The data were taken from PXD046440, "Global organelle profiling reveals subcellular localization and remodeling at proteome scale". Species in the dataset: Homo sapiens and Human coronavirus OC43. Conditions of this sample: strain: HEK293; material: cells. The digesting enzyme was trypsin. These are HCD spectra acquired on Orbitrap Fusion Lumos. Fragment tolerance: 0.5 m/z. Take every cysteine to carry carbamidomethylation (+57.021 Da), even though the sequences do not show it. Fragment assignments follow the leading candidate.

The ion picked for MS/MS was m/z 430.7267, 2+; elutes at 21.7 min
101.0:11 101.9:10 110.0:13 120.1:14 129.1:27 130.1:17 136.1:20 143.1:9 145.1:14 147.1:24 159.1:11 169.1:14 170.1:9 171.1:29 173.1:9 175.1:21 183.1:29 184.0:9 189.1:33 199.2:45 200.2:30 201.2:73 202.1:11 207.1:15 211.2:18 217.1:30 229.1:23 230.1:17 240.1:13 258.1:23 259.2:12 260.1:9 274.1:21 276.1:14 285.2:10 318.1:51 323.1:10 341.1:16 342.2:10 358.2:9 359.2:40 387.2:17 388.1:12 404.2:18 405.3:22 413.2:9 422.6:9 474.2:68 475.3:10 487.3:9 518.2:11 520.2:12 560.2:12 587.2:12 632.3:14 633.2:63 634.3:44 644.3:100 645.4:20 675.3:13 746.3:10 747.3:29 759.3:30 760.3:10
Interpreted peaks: 175.1 y(1), 189.1 a(2), 217.1 b(2), 274.1 b(3), 359.2 y(3), 387.2 b(4), 474.2 y(4), 475.3 y(4) M+1, 644.3 y(6), 645.4 y(6) M+1, 759.3 y(7), 760.3 y(7) M+1
Best match: TDGIDLAR, near certain, 99%
Modifications: none | Elemental formula: C35H61N11O14 | Share of listed intensity explained: 29% | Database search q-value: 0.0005 | Organism: Homo sapiens | Stretches of unproven order: L6-A7